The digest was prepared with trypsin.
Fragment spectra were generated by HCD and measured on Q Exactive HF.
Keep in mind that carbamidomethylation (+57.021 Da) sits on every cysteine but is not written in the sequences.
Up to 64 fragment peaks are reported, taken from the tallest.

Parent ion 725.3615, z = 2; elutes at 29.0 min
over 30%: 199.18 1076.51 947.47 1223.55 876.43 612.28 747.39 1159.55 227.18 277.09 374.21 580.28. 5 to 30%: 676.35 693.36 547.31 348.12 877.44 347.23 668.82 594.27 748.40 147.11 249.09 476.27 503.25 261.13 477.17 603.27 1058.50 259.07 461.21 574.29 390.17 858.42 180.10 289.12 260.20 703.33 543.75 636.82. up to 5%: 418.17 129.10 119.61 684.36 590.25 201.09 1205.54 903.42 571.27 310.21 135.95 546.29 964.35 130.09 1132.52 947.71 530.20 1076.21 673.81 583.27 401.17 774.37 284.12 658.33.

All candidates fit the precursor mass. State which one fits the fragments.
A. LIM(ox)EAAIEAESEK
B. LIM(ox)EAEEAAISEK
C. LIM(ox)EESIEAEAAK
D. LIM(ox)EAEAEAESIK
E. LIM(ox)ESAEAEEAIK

Answer: D
The matched b and y ions number 11 for A, 16 for B, 9 for C, 20 for D and 10 for E.

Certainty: 0.99
Ions assigned: y1 (147.11); y2 (260.20); y3 (347.23); y4 (476.27); y5 (547.31); y6 (676.35); y7 (747.39); y8 (876.43); y9 (947.47); y10 (1076.51); y11 (1223.55); y11++ (612.28); y12++ (668.82); b2 (227.18); b3 (374.21); b4 (503.25); b5 (574.29); b6 (703.33); b7 (774.37); b8 (903.42); y1-H2O (129.10); y1-NH3 (130.09); y8-H2O (858.42); y10-H2O (1058.50); y11-CH4SO (1159.55); y11-H2O (1205.54); y11-CH4SO++ (580.28); y11-H2O++ (603.27); y12-CH4SO++ (636.82); b3-CH4SO (310.21); a2 (199.18); a5 (546.29); p-CH4SO++ (693.36); internal EA (201.09); internal M(ox)E-CO (249.09); internal M(ox)E-H2O (259.07); internal IM(ox) (261.13); internal M(ox)E (277.09); internal M(ox)EA (348.12); internal IM(ox)E (390.17); internal EAEA (401.17); internal IM(ox)EA (461.21); internal M(ox)EAE (477.17)